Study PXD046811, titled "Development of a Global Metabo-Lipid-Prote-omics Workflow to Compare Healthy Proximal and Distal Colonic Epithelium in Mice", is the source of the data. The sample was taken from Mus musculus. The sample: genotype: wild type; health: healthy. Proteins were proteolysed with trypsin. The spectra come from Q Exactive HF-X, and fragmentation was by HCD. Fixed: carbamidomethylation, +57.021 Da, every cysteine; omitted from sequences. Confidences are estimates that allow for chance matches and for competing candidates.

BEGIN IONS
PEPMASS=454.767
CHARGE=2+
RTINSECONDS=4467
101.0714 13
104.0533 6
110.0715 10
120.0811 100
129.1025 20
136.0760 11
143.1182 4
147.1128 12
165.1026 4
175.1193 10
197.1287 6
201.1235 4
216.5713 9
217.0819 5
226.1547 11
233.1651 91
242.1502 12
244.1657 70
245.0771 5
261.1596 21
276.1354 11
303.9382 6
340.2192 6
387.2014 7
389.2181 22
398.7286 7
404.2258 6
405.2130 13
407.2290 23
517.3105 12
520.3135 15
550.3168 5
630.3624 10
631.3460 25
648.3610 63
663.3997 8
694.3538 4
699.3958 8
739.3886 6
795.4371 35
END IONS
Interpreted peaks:
147.1128 → y1 +K
244.1657 → y2 +P
407.2290 → y3 +Y
520.3135 → y4 +L
795.4371 → y6 +FQ
261.1596 → b2 +LF
389.2181 → b3 +Q
129.1025 → y1-18
226.1547 → y2-18
631.3460 → y5-17
233.1651 → a2
242.1502 → internal-QL
276.1354 → internal-FQ
405.2130 → internal-QLY
101.0714 → imm Q
120.0811 → imm F
136.0760 → imm Y
Top candidate: LFQLYPK
Estimated confidence: 99%
PTMs: none
Formula: C46H69N9O10
Explained intensity: 70%